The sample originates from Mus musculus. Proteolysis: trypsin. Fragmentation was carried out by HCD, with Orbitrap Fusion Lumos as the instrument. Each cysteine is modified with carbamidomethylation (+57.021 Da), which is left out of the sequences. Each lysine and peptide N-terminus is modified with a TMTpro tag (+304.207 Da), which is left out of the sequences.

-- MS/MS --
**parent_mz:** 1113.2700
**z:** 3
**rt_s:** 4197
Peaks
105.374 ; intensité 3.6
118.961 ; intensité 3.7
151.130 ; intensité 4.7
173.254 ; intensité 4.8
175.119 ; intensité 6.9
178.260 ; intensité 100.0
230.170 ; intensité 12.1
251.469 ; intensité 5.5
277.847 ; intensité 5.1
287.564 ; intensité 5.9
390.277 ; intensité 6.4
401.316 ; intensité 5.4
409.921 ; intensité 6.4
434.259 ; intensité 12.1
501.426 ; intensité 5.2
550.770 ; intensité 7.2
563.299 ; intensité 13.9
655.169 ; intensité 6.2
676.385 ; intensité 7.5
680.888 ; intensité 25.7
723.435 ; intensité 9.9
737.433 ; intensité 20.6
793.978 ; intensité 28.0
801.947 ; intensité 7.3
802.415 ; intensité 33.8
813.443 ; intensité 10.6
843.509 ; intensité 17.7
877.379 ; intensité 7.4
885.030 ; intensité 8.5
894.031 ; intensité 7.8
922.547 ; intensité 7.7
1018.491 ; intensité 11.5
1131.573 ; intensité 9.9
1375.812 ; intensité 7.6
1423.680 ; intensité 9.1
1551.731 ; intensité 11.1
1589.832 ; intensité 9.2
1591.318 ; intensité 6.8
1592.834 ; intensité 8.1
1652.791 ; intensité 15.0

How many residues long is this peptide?
26 residues.

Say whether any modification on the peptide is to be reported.
No, there is none to report.

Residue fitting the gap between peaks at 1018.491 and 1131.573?
Delta = 113.082; match: leucine or isoleucine (L/I) (residue mass 113.084).

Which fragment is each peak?
- 175.12: y1+
- 434.26: b1+
- 563.30: b2+
- 676.39: b3+
- 680.89: b6++
- 737.43: b7++
- 793.98: b8++
- 802.42: y9+
- 813.44: b4+
- 843.51: b9++
- 885.03: b10-H2O++
- 894.03: b10++
- 922.55: b11++
- 1018.49: y11+
- 1131.57: y12+
- 1423.68: y14+
- 1551.73: y16+
- 1652.79: y17+

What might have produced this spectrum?
EEIHKDLLVTGAYEITDQSGGAGGLR (99%)

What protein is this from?
Transmembrane emp24 domain-containing protein 10 (Tmed10, Q9D1D4), residues 46 to 71 (other genes whose proteins hold it: 1).

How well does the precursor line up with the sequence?
The error is +2.1 ppm relative to the theoretical m/z of 1113.2676.